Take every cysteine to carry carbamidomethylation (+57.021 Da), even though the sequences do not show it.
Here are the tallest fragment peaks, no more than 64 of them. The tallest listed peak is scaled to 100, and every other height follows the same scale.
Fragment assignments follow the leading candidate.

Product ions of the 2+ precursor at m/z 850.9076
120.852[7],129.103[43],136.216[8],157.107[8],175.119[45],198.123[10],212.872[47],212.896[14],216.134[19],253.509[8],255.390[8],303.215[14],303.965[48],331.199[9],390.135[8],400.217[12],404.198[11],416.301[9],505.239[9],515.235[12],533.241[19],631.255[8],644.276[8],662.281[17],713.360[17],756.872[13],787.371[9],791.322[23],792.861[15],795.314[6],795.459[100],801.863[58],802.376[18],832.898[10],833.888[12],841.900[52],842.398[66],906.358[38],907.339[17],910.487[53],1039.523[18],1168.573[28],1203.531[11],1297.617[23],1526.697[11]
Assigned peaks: 175.119 = y1 +R, 303.215 = y2 +K, 416.301 = y3 +L, 795.459 = y7, 910.487 = y8 +N[Deamidated], 1039.523 = y9 +E, 1168.573 = y10 +E, 1297.617 = y11 +E, 713.360 = y12 2+ +K, 756.872 = y13 2+ +S, 404.198 = b4, 533.241 = b5 +E, 662.281 = b6 +E, 791.322 = b7 +E, 906.358 = b8 +N[Deamidated], 1526.697 = b14, 157.107 = y1-H2O, 515.235 = b5-H2O, 644.276 = b6-H2O, 841.900 = precursor-H2O 2+, 842.398 = precursor-NH3 2+, 198.123 = internal SK-H2O, 216.134 = internal SK
ID: MGSKEEEN[Deamidated]GQGHLKR (high, 99%)
Modifications: deamidation on N8
Precursor error: +3.4 ppm
Bond coverage: 10 of 14
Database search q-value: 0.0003
From protein: Phosphorylated adapter RNA export protein (PHAX, Q9H814)
Protein's organism: Homo sapiens
Neutral mass: 1699.801 Da
Residues the ladder does not order: M1-G2, G9-H12

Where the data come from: Species sampled: Homo sapiens. Sample conditions: run type: blank. Digestion protease: trypsin. Precursors were fragmented using HCD; instrument: Q Exactive HF.